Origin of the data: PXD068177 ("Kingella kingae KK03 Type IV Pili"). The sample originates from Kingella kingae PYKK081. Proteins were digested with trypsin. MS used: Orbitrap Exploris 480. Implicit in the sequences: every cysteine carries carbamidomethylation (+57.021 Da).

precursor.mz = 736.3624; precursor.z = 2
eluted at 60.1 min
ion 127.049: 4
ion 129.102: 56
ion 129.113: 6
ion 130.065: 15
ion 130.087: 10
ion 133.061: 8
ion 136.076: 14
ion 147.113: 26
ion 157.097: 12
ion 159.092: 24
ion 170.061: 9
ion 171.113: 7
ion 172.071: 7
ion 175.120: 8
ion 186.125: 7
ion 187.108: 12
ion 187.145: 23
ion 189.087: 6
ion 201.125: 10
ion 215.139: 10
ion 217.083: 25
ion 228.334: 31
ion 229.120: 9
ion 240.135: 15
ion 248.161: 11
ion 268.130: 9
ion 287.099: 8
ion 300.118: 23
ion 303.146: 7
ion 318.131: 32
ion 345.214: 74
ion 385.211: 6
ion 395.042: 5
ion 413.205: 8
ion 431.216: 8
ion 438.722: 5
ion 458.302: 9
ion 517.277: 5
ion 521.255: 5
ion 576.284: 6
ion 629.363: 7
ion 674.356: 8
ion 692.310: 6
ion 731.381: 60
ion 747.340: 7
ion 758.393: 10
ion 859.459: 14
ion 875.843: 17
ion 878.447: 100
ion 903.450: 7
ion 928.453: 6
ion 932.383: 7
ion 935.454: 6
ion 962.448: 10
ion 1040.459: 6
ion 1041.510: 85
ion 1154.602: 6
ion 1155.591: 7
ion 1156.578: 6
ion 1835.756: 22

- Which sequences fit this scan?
  1. SETLYFGTQAQAR	very strong, 99%

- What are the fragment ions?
  175.120 = y1 +R; 674.356 = y6; 731.381 = y7 +G; 878.447 = y8 +F; 1041.510 = y9 +Y; 521.255 = y9^2+; 1154.602 = y10 +L; 217.083 = b2 +SE; 318.131 = b3 +T; 431.216 = b4 +L; 300.118 = b3-18; 413.205 = b4-18; 189.087 = a2; 129.113 = immonium R; 136.076 = immonium Y

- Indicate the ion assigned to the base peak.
  Assignment for m/z 878.447: y8, i.e. the last 8 residues (FGTQAQAR), charge 1+.

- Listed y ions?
  y1, y6, y7, y8, y9 and y10.

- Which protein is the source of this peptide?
  Cyclolysin (cya, A0AAX2J0F3), residues 190 to 202.